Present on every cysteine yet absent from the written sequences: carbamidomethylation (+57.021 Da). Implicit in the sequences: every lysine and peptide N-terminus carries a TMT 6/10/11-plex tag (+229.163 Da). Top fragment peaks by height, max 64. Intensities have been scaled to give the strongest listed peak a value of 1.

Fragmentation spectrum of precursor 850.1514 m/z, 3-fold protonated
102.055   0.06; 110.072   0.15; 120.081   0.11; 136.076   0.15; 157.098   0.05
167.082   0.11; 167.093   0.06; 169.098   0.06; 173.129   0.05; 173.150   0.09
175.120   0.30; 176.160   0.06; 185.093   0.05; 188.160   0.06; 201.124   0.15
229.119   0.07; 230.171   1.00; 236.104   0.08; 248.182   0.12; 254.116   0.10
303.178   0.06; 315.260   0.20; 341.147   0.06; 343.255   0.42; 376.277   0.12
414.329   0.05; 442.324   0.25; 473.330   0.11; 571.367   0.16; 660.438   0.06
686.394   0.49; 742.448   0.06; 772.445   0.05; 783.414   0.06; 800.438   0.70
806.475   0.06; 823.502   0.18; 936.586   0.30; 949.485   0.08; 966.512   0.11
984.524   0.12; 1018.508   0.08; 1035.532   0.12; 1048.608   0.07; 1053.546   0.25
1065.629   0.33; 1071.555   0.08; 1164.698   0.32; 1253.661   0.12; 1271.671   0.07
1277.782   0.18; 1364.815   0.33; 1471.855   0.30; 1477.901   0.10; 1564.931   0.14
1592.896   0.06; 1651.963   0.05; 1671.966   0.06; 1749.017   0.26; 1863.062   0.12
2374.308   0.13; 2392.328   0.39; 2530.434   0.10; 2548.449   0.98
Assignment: LVEDNPSSLSLVEIYKQR
Match confidence: confident
Chemical formula: C108[13C]8H192N26[15N]2O35
Monoisotopic mass: 2547.4314 Da
Precursor error: +0.4 ppm
Bonds covered: 17 of 17
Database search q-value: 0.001
Organism: Homo sapiens
Peak labels: immonium E at 102.055, immonium Y at 136.076, internal-PS-CO at 157.098, internal-PS-H2O at 167.082, internal-SL-CO at 173.129, y1 at 175.120, internal-PS at 185.093, internal-SL at 201.124, internal-VE at 229.119, whole tag at 230.171, y2 at 303.178, a1 at 315.260, b1 at 343.255, a2 at 414.329, b2 at 442.324, b3 at 571.367, y3 at 660.438, b4 at 686.394, a5 at 772.445, b5-NH3 at 783.414, b5 at 800.438, y4-NH3 at 806.475, y4 at 823.502, y5 at 936.586, b7-H2O at 966.512, b7 at 984.524, y6-NH3 at 1048.608, b8-H2O at 1053.546, y6 at 1065.629, b8 at 1071.555, y7 at 1164.698, b10-H2O at 1253.661, b10 at 1271.671, y8 at 1277.782, y9 at 1364.815, y10 at 1477.901, y11 at 1564.931, y12 at 1651.963, y13 at 1749.017, y14 at 1863.062, prec at 2548.449

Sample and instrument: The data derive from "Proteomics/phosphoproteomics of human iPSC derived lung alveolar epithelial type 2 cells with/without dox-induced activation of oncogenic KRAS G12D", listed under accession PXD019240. Species: Homo sapiens. Conditions of this sample: strain: iPSC line with NKX2-1 GFP and SFTPC tdTomato reporters; material: iPSC-derived alveolar epithelial type 2 cells; genotype: doxycycline-inducible KRAS G12D in AAVS1; extract: whole proteome; tmt mix: doxycycline vs vehicle. Digested with trypsin. The mass spectrometer used for acquisition was Q Exactive HF-X. These are deconvoluted peaks, so an ion of higher charge, the precursor included, can appear at its 1+ m/z.